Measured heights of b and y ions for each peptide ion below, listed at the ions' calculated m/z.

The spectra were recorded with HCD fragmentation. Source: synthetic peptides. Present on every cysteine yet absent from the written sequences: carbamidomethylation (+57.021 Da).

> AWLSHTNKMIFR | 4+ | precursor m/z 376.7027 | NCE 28
(175.119, 23) (y1)
(258.124, 20) (b2)
(283.660, 6) (y4^2)
(322.187, 41) (y2)
(347.707, 4) (y5^2)
(349.524, 18) (y8^3)
(378.534, 17) (y9^3)
(404.729, 3) (y6^2)
(416.229, 34) (y10^3)
(435.271, 100) (y3)
(455.252, 13) (y7^2)
(478.255, 2) (y11^3)
(523.782, 29) (y8^2)
(566.312, 56) (y4)
(567.298, 88) (y9^2)
(623.840, 32) (y10^2)
(694.407, 7) (y5)
(808.450, 12) (y6)
(909.497, 19) (y7)

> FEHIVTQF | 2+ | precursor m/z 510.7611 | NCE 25
(166.086, 100) (y1)
(277.118, 24) (b2)
(294.145, 5) (y2)
(364.192, 7) (b6^2)
(372.706, 6) (y6^2)
(395.193, 6) (y3)
(414.177, 12) (b3)
(428.222, 11) (b7^2)
(527.261, 24) (b4)
(626.330, 39) (b5)
(727.377, 22) (b6)
(744.404, 7) (y6)
(855.436, 26) (b7)
(873.446, 6) (y7)

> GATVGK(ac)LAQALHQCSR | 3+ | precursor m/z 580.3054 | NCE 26
(129.066, 1) (b2)
(230.114, 8) (b3)
(329.182, 1) (b4)
(422.182, 1) (y3)
(436.214, 2) (y7^2)
(500.243, 2) (y8^2)
(535.762, 14) (y9^2)
(550.240, 3) (y4)
(592.304, 18) (y10^2)
(677.356, 11) (y11^2)
(687.299, 5) (y5)
(705.867, 100) (y12^2)
(755.401, 22) (y13^2)
(800.383, 3) (y6)
(805.925, 11) (y14^2)
(871.420, 3) (y7)
(999.479, 3) (y8)
(1070.516, 2) (y9)
(1183.600, 2) (y10)

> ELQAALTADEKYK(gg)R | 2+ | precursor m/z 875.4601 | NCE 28
(175.119, 13) (y1)
(243.134, 4) (b2)
(371.193, 30) (b3)
(417.257, 4) (y2)
(442.230, 26) (b4)
(513.267, 34) (b5)
(562.788, 4) (y8^2)
(580.320, 13) (y3)
(619.330, 5) (y9^2)
(626.351, 12) (b6)
(654.849, 16) (y10^2)
(690.367, 22) (y11^2)
(708.415, 16) (y4)
(727.398, 7) (b7)
(754.397, 35) (y12^2)
(810.939, 8) (y13^2)
(837.458, 30) (y5)
(952.485, 28) (y6)
(1023.522, 51) (y7)
(1124.569, 100) (y8)
(1237.654, 62) (y9)
(1308.691, 42) (y10)
(1333.663, 5) (b12)
(1379.728, 33) (y11)

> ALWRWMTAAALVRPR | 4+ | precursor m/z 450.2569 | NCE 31
(175.119, 2) (y1)
(185.128, 4) (b2)
(272.172, 2) (y2)
(356.235, 2) (y6^2)
(391.753, 5) (y7^2)
(427.272, 8) (y8^2)
(476.607, 6) (y12^3)
(477.796, 15) (y9^2)
(538.633, 100) (y13^3)
(543.316, 3) (y10^2)
(576.328, 11) (y14^3)
(636.356, 5) (y11^2)
(713.388, 1) (b5)

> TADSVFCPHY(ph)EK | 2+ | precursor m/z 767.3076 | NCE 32
(147.113, 7) (y1)
(173.092, 28) (b2)
(276.155, 3) (y2)
(288.119, 23) (b3)
(375.151, 21) (b4)
(474.219, 6) (b5)
(519.185, 26) (y3)
(530.702, 9) (y7^2)
(580.236, 4) (y8^2)
(621.288, 2) (b6)
(623.752, 9) (y9^2)
(656.244, 29) (y4)
(681.265, 9) (y10^2)
(716.784, 4) (y11^2)
(753.297, 100) (y5)
(913.327, 31) (y6)
(1015.430, 3) (b9)
(1060.396, 88) (y7)
(1159.464, 17) (y8)
(1246.496, 12) (y9)
(1258.460, 2) (b10)
(1361.523, 15) (y10)
(1432.560, 2) (y11)